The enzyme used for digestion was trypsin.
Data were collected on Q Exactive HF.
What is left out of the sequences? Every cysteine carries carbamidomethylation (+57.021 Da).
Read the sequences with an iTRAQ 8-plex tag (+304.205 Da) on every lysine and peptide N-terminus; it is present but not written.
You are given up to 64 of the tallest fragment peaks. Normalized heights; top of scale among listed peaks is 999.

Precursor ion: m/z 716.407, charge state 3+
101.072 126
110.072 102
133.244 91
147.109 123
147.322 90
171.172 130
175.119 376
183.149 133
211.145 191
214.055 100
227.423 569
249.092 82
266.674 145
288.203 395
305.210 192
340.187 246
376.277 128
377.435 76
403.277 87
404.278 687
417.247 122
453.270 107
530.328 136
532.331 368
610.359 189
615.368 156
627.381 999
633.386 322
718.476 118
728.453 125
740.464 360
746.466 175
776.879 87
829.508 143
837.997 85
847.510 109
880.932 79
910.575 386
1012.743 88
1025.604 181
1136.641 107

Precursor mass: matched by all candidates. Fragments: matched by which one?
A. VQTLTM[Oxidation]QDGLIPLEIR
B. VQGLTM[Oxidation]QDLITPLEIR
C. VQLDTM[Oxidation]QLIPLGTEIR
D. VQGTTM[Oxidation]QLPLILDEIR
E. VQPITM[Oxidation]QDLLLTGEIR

A: VQTLTM[Oxidation]QDGLIPLEIR. Matching b and y ions: 13 for A, 7 for B, 5 for C, 5 for D and 5 for E.

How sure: 0.99
Annotated peaks: y5 at 627.381 | b1 at 404.278 | y2 at 288.203 | y8 at 910.575 | y1 at 175.119 | b2 at 532.331 | y6 at 740.464 | b3 at 633.386 | internal PLE at 340.187 | tag ion at 305.210 | internal IP at 211.145 | y5-NH3 at 610.359 | y9 at 1025.604 | b4 at 746.466 | b3-H2O at 615.368 | b5-H2O at 829.508 | y4 at 530.328 | internal IP-CO at 183.149 | imm(Q) at 101.072 | b4-H2O at 728.453 | y3 at 417.247 | a4 at 718.476 | b5 at 847.510 | internal IPLE at 453.270 | y10-NH3 at 1136.641 | internal TM[Oxidation] at 249.092